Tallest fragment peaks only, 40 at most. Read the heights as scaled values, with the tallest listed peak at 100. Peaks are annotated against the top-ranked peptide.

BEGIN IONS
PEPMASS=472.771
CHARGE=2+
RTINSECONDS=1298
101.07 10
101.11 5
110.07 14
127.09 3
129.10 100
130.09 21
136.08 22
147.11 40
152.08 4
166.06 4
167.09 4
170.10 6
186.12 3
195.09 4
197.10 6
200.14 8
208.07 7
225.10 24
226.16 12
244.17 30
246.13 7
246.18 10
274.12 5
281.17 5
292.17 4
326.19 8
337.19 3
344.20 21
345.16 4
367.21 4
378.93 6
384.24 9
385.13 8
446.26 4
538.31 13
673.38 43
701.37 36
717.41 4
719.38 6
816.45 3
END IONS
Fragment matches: 101.07 a1, 101.11 imm. K, 129.10 y1-H2O, 130.09 y1-NH3, 136.08 imm. Y, 147.11 y1, 200.14 a2, 226.16 y2-H2O, 244.17 y2, 367.21 b3-NH3, 384.24 b3, 538.31 b5, 673.38 a6, 701.37 b6, 717.41 y6
Potential peptides:
1. (+57.02)-AVRPGYPK	70%

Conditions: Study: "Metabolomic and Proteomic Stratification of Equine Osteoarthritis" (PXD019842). The analysed material came from Equus caballus. Sample conditions: material: synovial fluid; extract: ProteoMiner depleted. The peptides come from proteins digested with trypsin. Tandem mass spectra were obtained on Q Exactive.